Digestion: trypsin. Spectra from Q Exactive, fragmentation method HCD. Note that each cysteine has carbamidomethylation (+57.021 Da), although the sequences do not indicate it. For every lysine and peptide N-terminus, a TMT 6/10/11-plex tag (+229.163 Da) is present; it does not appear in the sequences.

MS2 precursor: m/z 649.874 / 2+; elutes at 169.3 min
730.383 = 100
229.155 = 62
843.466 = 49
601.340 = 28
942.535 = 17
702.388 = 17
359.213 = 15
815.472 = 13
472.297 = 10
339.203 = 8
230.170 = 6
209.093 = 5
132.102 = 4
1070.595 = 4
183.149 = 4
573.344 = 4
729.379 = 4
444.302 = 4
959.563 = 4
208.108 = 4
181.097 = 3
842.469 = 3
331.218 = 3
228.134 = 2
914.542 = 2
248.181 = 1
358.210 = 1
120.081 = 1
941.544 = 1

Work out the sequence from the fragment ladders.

The precursor's neutral mass is 1297.733 Da, given m/z 649.874 and charge 2+.

b series, reading in from the N-terminus, initial value a proton (1.007):
b1 359.213: +358.206 = E with the terminal +229.16
b2 472.297: +113.084 = L/I
b3 601.340: +129.043 = E
b4 730.383: +129.043 = E
b5 843.466: +113.083 = L/I
b6 942.535: +99.069 = V
b7 1070.595: +128.060 = Q
Remainder from the last b ion to MH+ minus water: 210.14 = a gap consistent with L/I + P

That gives ELEELVQ[gap 210.14]; these steps do not settle the rest. Each L may be isoleucine.

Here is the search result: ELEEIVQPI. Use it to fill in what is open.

PI accounts for the 210.14 gap (calc. 210.137).
The peptide's calculated mass is 1297.733 Da.

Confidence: almost certain, 99%
Peak assignments:
132.10  y1
229.16  y2
359.21  b1
472.30  b2
601.34  b3
730.38  b4
843.47  b5
942.54  b6
1070.60  b7
339.20  y3-H2O
331.22  a1
444.30  a2
573.34  a3
702.39  a4
815.47  a5
914.54  a6
228.13  internal-VQ
230.17  intact tag